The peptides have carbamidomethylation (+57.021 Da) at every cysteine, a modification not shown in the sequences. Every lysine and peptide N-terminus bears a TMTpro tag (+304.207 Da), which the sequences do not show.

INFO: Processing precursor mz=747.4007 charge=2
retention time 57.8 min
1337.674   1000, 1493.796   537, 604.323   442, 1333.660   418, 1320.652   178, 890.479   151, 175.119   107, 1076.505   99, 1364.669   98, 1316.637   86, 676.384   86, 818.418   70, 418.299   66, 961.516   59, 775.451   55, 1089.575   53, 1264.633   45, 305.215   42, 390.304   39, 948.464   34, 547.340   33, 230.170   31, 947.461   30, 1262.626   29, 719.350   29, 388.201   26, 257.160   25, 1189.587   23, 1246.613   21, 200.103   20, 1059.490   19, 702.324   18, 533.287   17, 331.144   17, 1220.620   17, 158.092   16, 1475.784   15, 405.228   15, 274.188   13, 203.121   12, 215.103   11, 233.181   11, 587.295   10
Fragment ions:
m/z 158.092: y1-NH3
m/z 175.119: y1
m/z 257.160: y2-NH3
m/z 274.188: y2
m/z 305.215: tag ion
m/z 331.144: int. AQM
m/z 388.201: y3-NH3
m/z 390.304: a1
m/z 405.228: y3
m/z 418.299: b1
m/z 533.287: y4
m/z 547.340: b2
m/z 587.295: y5-NH3
m/z 604.323: y5
m/z 676.384: b3
m/z 702.324: y6-NH3
m/z 719.350: y6
m/z 775.451: b4
m/z 818.418: y7
m/z 890.479: b5
m/z 947.461: y8
m/z 948.464: y8 iso1
m/z 961.516: b6
m/z 1076.505: y9
m/z 1089.575: b7
m/z 1220.620: b8
m/z 1493.796: prec
Suggested sequence: IEEVDAQMVR (secure)
Modifications: only the fixed ones
Calculated mass: 1492.7880 Da
Precursor error: -0.8 ppm
Matched intensity: 51%
Protein match: Cytochrome b-c1 complex subunit 1, mitochondrial (Uqcrc1, Q68FY0)
Protein positions: 433-442
Protein's organism: Rattus norvegicus
Residues whose order the peaks leave open: none

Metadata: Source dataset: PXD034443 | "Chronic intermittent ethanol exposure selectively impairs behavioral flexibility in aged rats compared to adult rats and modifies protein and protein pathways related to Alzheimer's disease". Sample organism: Rattus norvegicus. Sample details: material: hippocampus; time: young adult (8 weeks old at start); tmt mix: ethanol gavage and water gavage rats; fraction: 13. The enzyme used for digestion was trypsin. Analysis was carried out on Q Exactive HF.